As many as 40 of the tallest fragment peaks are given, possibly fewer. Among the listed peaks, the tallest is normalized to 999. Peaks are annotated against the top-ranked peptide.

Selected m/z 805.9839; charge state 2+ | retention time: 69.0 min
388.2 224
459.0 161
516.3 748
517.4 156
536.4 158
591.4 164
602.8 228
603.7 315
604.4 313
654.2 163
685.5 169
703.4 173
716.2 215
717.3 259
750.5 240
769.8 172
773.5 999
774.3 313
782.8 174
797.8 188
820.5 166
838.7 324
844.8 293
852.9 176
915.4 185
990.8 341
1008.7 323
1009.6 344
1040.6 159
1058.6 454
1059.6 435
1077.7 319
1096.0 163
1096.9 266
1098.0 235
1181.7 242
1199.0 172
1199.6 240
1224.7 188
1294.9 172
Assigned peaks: 388.2 -> y4, 516.3 -> y6 +GA, 773.5 -> y9 +GLS, 1058.6 -> y12 +TLA, 838.7 -> b8, 1008.7 -> b10 +GL, 1294.9 -> b14, 1040.6 -> y12-18, 536.4 -> b5-17, 750.5 -> b7-17, 820.5 -> b8-18, 990.8 -> b10-18, 1077.7 -> b11-18, 517.4 -> y6 isotope, 774.3 -> y9 isotope
Match: LLLNVTLAGLSGAAAAR
Confidence: 0.99
Mods: none
Monoisotopic mass: 1609.9515 Da
Mass error: +1.1 ppm
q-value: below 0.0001
Measured neutral mass: 1609.953 Da
Order not shown by the fragments: L1-V5, T6-A8, G9-L10, G12-A13, A15-R17

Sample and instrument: Organism: Cutibacterium granulosum DSM 20700. Protease used: trypsin. Recorded with CID fragmentation (instrument: Orbitrap Fusion Lumos). The fragment scans are low resolution (about ±0.5 m/z).